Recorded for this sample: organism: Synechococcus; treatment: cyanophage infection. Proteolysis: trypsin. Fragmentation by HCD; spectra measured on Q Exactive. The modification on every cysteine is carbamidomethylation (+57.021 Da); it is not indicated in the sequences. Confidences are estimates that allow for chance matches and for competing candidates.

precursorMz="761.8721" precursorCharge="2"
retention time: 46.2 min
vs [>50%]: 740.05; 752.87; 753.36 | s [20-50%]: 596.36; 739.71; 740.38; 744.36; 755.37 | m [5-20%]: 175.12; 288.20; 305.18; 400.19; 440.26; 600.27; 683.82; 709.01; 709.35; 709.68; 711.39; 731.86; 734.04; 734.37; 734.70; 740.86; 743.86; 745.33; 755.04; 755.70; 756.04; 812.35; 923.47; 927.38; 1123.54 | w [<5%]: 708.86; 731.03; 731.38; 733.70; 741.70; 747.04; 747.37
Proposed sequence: GRADAEPDDRPAPR, 90%
Theoretical neutral mass: 1521.7284 Da; Error: +0.8 ppm; Bond coverage: 6 of 13; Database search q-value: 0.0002
Annotated peaks:
753.36  precursor-NH3++
752.87  precursor-H2O++
596.36  y5+
812.35  b8+
711.39  y6+
927.38  b9+
400.19  b4+
600.27  b6+
440.26  y4+
1123.54  y10+
923.47  y8+
175.12  y1+